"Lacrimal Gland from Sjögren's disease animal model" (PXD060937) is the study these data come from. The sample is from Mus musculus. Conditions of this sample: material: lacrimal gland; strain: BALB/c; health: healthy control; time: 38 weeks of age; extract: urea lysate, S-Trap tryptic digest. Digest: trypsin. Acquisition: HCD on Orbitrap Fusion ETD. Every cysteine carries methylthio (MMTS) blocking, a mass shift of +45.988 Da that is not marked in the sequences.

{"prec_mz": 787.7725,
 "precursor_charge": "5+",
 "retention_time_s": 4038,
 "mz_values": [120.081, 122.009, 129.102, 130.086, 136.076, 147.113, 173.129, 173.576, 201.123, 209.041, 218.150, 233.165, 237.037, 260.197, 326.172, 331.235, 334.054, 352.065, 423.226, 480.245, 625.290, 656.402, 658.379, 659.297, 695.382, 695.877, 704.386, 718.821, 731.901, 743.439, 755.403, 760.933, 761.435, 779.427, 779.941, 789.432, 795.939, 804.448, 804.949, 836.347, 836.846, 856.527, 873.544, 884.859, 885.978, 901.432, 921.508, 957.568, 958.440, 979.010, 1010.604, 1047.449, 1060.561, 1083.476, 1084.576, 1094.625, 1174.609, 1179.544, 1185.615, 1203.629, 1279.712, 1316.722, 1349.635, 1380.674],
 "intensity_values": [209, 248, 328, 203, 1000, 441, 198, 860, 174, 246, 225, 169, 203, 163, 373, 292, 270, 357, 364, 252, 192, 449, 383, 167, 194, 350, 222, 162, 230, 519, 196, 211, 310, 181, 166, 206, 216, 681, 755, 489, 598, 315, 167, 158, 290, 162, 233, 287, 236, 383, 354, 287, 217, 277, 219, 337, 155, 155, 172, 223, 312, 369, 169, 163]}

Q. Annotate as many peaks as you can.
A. 147.11 is y1 | 218.15 is y2 | 331.24 is y3 | 656.40 is y6 | 743.44 is y7 | 856.53 is y8 | 957.57 is y9 | 1094.63 is y10 | 1279.71 is y12 | 704.39 is y13 2+ | 760.93 is y14 2+ | 804.45 is y15 2+ | 885.98 is y16 2+ | 921.51 is y17 2+ | 979.01 is y18 2+ | 755.40 is y21 3+ | 237.04 is b2 | 352.07 is b3 | 836.35 is b16 2+ | 884.86 is b17 2+ | 1047.45 is b20 2+ | 129.10 is y1-H2O | 130.09 is y1-NH3 | 201.12 is y2-NH3 | 695.38 is y13-H2O 2+ | 695.88 is y13-NH3 2+ | 795.94 is y15-NH3 2+ | 334.05 is b3-H2O | 122.01 is a1 | 209.04 is a2 | 326.17 is internal PLD | 423.23 is internal PPLD | 659.30 is internal PHATHD | 136.08 is immonium Y | 761.44 is y14 2+ M+1 | 804.95 is y15 2+ M+1 | 836.85 is b16 2+ M+1

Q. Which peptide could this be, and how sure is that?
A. CSDAAGYPHATHDLEGPPLDAYSIQGQHTISPLDLAK (high)

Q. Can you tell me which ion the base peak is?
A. You are looking at immonium Y at m/z 136.076, which corresponds to the immonium ion of tyrosine.